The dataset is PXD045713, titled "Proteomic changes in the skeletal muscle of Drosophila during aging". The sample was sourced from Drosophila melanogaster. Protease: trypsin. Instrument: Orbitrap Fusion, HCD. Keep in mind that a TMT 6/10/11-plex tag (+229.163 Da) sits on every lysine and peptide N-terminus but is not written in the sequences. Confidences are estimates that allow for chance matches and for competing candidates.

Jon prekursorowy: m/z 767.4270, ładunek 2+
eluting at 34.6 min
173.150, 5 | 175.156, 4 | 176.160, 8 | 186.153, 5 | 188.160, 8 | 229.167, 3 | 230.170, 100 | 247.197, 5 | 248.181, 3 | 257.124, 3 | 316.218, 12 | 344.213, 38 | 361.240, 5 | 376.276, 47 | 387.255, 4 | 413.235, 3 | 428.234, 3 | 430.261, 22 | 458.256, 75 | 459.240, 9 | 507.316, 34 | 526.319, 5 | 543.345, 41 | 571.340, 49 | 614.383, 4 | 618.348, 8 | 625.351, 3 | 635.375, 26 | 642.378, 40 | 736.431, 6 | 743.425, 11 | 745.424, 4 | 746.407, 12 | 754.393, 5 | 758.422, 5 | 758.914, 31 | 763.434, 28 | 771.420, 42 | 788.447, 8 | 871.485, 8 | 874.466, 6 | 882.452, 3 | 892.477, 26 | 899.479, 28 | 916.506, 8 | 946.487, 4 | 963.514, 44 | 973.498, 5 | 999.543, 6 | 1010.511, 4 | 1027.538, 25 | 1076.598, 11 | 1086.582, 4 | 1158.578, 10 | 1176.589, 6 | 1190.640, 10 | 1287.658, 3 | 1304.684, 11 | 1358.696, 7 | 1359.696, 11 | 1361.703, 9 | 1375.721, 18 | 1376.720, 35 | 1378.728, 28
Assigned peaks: 376.276 is y1 | 507.316 is y2 | 635.375 is y3 | 763.434 is y4 | 892.477 is y5 | 963.514 is y6 | 1076.598 is y7 | 1190.640 is y8 | 344.213 is b1 | 458.256 is b2 | 571.340 is b3 | 642.378 is b4 | 771.420 is b5 | 899.479 is b6 | 1027.538 is b7 | 1158.578 is b8 | 618.348 is y3-NH3 | 745.424 is y4-H2O | 746.407 is y4-NH3 | 874.466 is y5-H2O | 946.487 is y6-NH3 | 625.351 is b4-NH3 | 754.393 is b5-NH3 | 882.452 is b6-NH3 | 1010.511 is b7-NH3 | 316.218 is a1 | 430.261 is a2 | 543.345 is a3 | 614.383 is a4 | 743.425 is a5 | 871.485 is a6 | 999.543 is a7 | 758.422 is prec-H2O^2 | 758.914 is prec-NH3^2 | 257.124 is internal QQ | 230.170 is intact tag
Best candidate: NNIAEQQMK
Confidence in the match: very high
Not ruled out: nothing close
Modifications: only the fixed ones
Matched intensity: 78%
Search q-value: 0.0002
Protein match: Coiled-coil and C2 domain-containing protein 1-like (l(2)gd1, Q9VKJ9)
Protein's organism: Drosophila melanogaster
Residues whose order the peaks leave open: none